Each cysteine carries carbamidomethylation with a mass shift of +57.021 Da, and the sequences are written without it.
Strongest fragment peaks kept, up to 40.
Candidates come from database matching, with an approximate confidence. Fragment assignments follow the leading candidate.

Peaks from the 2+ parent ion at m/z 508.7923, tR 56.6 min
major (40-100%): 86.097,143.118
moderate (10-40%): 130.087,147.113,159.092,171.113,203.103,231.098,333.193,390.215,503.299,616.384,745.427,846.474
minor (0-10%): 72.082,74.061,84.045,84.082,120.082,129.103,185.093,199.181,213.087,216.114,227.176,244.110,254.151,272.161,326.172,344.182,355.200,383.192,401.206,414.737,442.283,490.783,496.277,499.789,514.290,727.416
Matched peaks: 147.113 [y1], 333.193 [y2], 390.215 [y3], 503.299 [y4], 616.384 [y5], 745.427 [y6], 846.474 [y7], 171.113 [b2], 272.161 [b3], 401.206 [b4], 514.290 [b5], 129.103 [y1-H2O], 130.087 [y1-NH3], 727.416 [y6-H2O], 414.737 [y7-H2O^2], 254.151 [b3-H2O], 383.192 [b4-H2O], 496.277 [b5-H2O], 143.118 [a2], 499.789 [parent-H2O^2], 199.181 [internal LL-CO], 203.103 [internal TE-CO], 213.087 [internal TE-H2O], 216.114 [internal GW-CO], 227.176 [internal LL], 231.098 [internal TE], 244.110 [internal GW], 326.172 [internal LTE-H2O], 344.182 [internal LTE], 74.061 [imm T], 84.045 [imm E-H2O], 84.082 [imm K-NH3], 86.097 [imm L/I], 159.092 [imm W]
Sequence: GLTELLGWK
Confidence: 0.99
Modified residues: none
Theoretical neutral mass: 1015.5702 Da
Mass error: -0.2 ppm
Matched intensity: 97%
Cleavages seen: 7 of 8
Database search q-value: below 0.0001
Protein match: Methyltransferase (FUG_LOCUS220780, A0A4U9EWZ7)
Location: 302-310
Residues whose order the peaks leave open: G1-L2

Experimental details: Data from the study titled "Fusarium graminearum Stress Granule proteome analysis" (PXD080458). The sample comes from Fusarium graminearum. Proteins were subjected to digestion with trypsin. The data come from Q Exactive.